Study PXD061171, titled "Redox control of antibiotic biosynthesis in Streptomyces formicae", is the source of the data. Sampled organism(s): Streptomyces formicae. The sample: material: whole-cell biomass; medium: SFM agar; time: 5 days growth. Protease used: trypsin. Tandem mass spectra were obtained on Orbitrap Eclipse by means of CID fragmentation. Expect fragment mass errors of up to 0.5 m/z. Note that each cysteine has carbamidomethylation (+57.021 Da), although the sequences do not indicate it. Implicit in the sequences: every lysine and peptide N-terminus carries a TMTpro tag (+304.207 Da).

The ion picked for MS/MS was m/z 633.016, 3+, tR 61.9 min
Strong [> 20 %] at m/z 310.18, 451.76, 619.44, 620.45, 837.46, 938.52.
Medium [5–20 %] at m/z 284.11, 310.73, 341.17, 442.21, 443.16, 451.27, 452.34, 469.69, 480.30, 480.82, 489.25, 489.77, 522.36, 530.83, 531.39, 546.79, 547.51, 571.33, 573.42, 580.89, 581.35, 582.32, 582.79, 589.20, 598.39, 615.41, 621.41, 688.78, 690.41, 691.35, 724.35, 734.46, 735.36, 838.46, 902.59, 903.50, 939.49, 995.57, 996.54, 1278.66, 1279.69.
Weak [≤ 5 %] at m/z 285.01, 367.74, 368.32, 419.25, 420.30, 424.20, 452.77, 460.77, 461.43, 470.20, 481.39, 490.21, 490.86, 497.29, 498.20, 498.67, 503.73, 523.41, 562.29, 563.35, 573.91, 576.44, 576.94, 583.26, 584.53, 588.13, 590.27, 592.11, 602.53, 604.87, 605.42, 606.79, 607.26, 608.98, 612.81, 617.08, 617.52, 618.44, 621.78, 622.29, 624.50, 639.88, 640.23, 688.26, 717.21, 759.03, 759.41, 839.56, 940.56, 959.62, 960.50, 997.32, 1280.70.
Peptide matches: {"DAAGAFTGPADPAK": "high, 99%"}
Modified residues: only the fixed ones
Formula: C72[13C]14H135N17[15N]4O26
Calculated monoisotopic mass: 1896.0238 Da
Bonds covered: 11 of 13
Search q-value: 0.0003
Protein: Alpha-1,2-mannosidase (KY5_7375, A0A291QLQ2)
Protein positions: 538-551
Measured neutral mass: 1896.026 Da
Residues whose order the peaks leave open: G4-A5
Assigned peaks:
y3++ or b4++: 310.18
b1: 420.30
y1: 451.27
y6++: 451.76
y7++: 480.30
b8-H2O++: 489.25
y2: 522.36
y2 13C: 523.41
y8++: 530.83
b9++: 546.79
b3: 562.29
b10-H2O++: 573.42
b10++: 582.32
y3: 619.44
y3 13C: 620.45
b5: 690.41
b5 13C: 691.35
y4: 734.46
y4 13C: 735.36
b6: 837.46
b6 13C: 838.46
y6: 902.59
y6 13C: 903.50
b7: 938.52
y7: 959.62
y7 13C: 960.50
b8: 995.57
b8 13C: 996.54
b11 or y10: 1278.66